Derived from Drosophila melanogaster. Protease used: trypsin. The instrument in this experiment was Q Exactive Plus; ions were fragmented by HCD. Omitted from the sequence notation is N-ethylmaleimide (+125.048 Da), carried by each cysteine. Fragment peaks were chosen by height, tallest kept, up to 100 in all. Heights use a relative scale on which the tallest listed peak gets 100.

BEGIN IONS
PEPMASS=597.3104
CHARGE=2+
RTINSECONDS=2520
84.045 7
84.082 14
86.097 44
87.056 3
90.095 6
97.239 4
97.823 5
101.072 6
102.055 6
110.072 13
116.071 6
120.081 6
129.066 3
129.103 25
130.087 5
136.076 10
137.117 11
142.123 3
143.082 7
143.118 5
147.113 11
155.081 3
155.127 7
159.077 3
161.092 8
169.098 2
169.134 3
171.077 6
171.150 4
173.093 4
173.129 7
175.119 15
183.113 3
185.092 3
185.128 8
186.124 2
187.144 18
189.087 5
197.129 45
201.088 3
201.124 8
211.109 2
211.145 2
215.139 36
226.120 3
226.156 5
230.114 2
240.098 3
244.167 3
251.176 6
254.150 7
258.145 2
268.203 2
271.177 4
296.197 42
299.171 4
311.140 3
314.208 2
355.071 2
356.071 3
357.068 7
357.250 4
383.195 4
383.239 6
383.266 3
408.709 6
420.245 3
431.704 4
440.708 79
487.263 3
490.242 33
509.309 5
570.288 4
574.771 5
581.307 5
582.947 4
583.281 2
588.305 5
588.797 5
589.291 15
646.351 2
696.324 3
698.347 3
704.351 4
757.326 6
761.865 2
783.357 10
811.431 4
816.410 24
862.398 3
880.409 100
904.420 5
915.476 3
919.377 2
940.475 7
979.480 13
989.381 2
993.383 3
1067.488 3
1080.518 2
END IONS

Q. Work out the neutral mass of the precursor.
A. A neutral mass of 1192.606 Da follows from (m/z − 1.00728) × 2.

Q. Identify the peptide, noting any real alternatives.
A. LTVPSM(ox)EATTK 99%

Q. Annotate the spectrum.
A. 84.045 = imm E-H2O | 84.082 = imm K-NH3 | 86.097 = imm L/I | 102.055 = imm E | 129.103 = y1-H2O | 130.087 = y1-NH3 | 147.113 = y1 | 155.081 = AT-H2O internal | 173.093 = AT internal | 173.129 = TV-CO internal | 183.113 = TV-H2O internal | 185.092 = PS internal | 187.144 = a2 | 197.129 = b2-H2O | 201.088 = EA internal | 201.124 = TV internal | 215.139 = b2 | 296.197 = b3-H2O | 314.208 = b3 | 408.709 = y8-CH4SO 2+ | 420.245 = y4 | 431.704 = y8-H2O 2+ | 440.708 = y8 2+ | 490.242 = y9 2+ | 588.305 = p-H2O 2+ | 588.797 = p-NH3 2+ | 696.324 = y6 | 783.357 = y7 | 816.410 = y8-CH4SO | 862.398 = y8-H2O | 880.409 = y8 | 915.476 = y9-CH4SO | 979.480 = y9 | 1080.518 = y10

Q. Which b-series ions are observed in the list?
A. b2 and b3.

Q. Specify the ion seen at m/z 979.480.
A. m/z 979.480: y9, the last 9 residues (VPSMEATTK), charge 1+.